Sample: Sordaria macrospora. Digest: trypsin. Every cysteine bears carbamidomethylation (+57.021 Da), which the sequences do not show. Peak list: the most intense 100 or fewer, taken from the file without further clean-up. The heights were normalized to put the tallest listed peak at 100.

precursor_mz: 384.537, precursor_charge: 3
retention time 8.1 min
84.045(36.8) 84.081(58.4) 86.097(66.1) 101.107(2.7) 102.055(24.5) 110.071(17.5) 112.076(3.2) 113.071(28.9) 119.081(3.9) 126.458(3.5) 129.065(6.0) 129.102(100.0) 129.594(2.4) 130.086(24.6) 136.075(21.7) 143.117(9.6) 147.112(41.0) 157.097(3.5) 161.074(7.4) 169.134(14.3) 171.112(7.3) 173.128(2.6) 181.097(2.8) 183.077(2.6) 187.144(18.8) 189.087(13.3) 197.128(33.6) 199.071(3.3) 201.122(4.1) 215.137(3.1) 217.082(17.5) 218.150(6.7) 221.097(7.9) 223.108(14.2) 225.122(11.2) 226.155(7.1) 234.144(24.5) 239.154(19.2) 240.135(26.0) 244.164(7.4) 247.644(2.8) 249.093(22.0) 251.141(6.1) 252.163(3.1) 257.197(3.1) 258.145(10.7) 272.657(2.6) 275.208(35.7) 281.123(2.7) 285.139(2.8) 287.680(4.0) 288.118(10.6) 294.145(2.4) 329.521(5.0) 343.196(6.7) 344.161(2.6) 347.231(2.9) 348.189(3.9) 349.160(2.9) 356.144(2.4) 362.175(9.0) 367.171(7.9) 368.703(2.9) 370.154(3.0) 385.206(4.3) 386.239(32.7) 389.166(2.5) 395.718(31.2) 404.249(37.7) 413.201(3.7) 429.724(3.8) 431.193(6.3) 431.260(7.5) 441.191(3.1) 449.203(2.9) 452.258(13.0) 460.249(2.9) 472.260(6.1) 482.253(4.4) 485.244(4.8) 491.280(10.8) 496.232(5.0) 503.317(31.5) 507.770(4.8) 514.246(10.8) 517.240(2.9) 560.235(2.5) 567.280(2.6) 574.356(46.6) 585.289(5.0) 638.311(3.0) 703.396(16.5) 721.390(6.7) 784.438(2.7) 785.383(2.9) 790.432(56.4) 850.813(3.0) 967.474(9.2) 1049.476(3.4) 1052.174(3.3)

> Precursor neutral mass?
1150.589 Da, which is the difference m/z − 1.00728 multiplied by 3.

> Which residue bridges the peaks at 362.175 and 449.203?
The two peaks differ by 87.028; this matches serine (S), residue mass 87.032.

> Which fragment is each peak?
147.11 [y1 +K] | 275.21 [y2 +K] | 404.25 [y3 +E] | 503.32 [y4 +V] | 252.16 [y4^2+] | 574.36 [y5 +A] | 287.68 [y5^2+] | 703.40 [y6 +E] | 790.43 [y7 +S] | 395.72 [y7^2+] | 452.26 [y8^2+ +I] | 249.09 [b2 +M(+15.99)T] | 362.18 [b3 +I] | 449.20 [b4 +S] | 129.10 [y1-18] | 130.09 [y1-17] | 257.20 [y2-18] | 129.59 [y2-17^2+] | 386.24 [y3-18] | 343.20 [y6-18^2+] | 344.16 [b3-18] | 385.21 [b4-64] | 431.19 [b4-18] | 514.25 [b5-64] | 560.24 [b5-18] | 585.29 [b6-64] | 221.10 [a2] | 288.12 [SEA internal] | 84.05 [imm E-18] | 84.08 [imm K-17] | 86.10 [imm L/I] | 101.11 [imm K] | 102.06 [imm E]

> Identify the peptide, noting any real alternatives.
M(+15.99)TISEAVEKK
Estimated confidence: 99%
Apparently also in the isolation window: TQHFM(+15.99)SGISK/3 at m/z 384.52, with 234.14 [y2] | 347.23 [y3] | 367.17 [b3] | 491.28 [y5] | 785.38 [y7]